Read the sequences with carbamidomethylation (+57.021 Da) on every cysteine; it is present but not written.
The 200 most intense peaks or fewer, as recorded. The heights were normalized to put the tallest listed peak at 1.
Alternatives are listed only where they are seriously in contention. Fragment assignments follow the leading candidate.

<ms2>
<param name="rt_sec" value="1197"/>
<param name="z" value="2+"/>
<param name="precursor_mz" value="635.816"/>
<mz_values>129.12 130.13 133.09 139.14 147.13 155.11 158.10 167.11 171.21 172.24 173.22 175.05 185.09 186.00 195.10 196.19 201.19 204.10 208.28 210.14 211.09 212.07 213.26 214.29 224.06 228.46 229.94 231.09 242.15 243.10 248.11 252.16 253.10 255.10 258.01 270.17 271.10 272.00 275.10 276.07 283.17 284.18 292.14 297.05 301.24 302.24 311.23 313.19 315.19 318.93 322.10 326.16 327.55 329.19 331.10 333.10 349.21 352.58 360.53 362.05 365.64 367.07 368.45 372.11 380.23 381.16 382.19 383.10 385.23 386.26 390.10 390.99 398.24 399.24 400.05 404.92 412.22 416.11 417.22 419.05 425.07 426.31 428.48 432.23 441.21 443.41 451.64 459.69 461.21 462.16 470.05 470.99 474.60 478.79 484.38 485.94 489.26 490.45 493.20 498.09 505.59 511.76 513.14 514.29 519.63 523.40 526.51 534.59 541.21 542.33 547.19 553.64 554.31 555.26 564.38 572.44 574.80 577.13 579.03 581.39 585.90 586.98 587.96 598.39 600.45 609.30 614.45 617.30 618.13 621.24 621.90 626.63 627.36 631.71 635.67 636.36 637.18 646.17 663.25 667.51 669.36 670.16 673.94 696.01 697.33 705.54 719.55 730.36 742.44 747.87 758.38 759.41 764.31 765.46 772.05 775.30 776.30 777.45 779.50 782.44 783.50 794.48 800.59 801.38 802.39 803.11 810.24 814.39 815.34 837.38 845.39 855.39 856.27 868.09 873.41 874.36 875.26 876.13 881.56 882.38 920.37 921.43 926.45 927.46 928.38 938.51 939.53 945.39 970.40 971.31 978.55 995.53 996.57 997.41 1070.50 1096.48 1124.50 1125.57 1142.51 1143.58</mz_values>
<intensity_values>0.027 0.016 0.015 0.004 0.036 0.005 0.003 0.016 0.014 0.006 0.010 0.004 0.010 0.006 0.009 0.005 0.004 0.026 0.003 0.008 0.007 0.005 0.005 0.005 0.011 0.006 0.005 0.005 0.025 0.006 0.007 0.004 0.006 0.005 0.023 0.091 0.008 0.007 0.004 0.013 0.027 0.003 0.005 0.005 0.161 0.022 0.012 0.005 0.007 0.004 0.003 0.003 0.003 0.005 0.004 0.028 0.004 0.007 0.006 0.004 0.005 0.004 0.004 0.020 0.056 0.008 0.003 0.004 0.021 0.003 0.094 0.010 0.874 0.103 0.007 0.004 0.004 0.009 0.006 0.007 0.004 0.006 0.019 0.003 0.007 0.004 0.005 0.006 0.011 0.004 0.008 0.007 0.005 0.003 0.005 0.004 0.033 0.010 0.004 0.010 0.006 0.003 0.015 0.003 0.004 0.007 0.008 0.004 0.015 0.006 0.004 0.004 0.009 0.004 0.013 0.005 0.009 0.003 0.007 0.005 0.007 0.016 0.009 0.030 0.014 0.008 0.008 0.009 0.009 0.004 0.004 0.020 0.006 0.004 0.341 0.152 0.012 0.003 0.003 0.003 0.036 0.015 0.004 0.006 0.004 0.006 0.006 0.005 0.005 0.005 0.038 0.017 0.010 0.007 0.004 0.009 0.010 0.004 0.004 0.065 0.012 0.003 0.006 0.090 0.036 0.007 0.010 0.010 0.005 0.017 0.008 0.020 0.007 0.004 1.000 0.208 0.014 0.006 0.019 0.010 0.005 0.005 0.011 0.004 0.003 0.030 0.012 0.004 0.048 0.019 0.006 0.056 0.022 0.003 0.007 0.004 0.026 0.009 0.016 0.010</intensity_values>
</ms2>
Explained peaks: y1-H2O at 129.12, y1 at 147.13, y2 at 204.10, b2-H2O at 258.01, y3-H2O at 283.17, y3 at 301.24, b3 at 333.10, y4-H2O at 380.23, y4-H2O M+1 at 381.16, b4 at 390.10, b4 M+1 at 390.99, y4 at 398.24, y4 M+1 at 399.24, b5 at 489.26, b5 M+1 at 490.45, y6 at 669.36, b7 at 758.38, b7 M+1 at 759.41, y7 at 782.44, y7 M+1 at 783.50, b8-H2O at 855.39, b8-H2O M+1 at 856.27, b8 at 873.41, b8 M+1 at 874.36, y9 at 938.51, y9 M+1 at 939.53, b9 at 970.40, b9 M+1 at 971.31, y10 at 995.53, y10 M+1 at 996.57, b11 at 1124.50, b11 M+1 at 1125.57
Sequence: [+27.9949]-SCGGVLRDPPGK
Reliability: 85%
Not ruled out: none of these (15%)
Mods: formylation on the N-terminus
Explained intensity: 62%
Backbone bonds with an ion: 10 of 11
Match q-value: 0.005
Residues the ladder does not order: S1-C2

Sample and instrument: This sample is of Sus scrofa domesticus origin. Sample details: strain: Duroc; material: seminal plasma extracellular vesicles; method: nano-LC C18, Orbitrap Fusion Lumos, positive mode, data-dependent acquisition. The protein sample was treated with trypsin for digestion. Spectra were acquired by HCD fragmentation. Fragment masses are of low resolution, good to about 0.5 m/z.